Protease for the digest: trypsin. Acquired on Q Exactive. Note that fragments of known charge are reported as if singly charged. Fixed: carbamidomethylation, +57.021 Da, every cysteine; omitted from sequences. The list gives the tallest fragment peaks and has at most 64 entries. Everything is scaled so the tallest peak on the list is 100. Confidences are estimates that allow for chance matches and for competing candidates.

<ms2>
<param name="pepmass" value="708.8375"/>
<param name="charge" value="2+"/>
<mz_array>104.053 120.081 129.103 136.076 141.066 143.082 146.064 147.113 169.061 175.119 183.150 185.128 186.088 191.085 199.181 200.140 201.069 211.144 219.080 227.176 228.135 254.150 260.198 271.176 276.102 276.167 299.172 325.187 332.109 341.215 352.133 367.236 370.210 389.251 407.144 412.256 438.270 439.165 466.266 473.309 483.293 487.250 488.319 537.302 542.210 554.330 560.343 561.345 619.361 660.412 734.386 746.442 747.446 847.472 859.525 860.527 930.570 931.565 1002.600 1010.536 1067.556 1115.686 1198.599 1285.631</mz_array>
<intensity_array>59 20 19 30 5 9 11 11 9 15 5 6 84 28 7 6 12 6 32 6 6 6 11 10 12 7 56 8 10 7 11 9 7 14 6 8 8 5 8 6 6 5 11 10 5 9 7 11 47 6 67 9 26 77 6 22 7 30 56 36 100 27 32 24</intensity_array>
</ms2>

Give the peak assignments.
y1 +R (175.12); y2 +T (276.17); y3 +L (389.25); y4 +V (488.32); y5 +M (619.36); y6 +D (734.39); y7 +L (847.47); y8 +Y (1010.54); y9 +G (1067.56); y10 +M (1198.60); y11 +S (1285.63); b2 +MS (219.08); b4 +MG (407.14); b2-H2O (201.07); b3-H2O (332.11); a2 (191.09); internal SMG (276.10); internal MGY (352.13); internal SMGY (439.17); Imm-M (104.05); Imm-Y (136.08)

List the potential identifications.
MSMGYLDMVLTR
Confidence: 99%
Could also be: none

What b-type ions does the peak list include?
b2 and b4.

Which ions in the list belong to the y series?
y1, y2, y3, y4, y5, y6, y7, y8, y9, y10 and y11.

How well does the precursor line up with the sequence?
The calculated m/z is 708.8378, so the error is -0.5 ppm.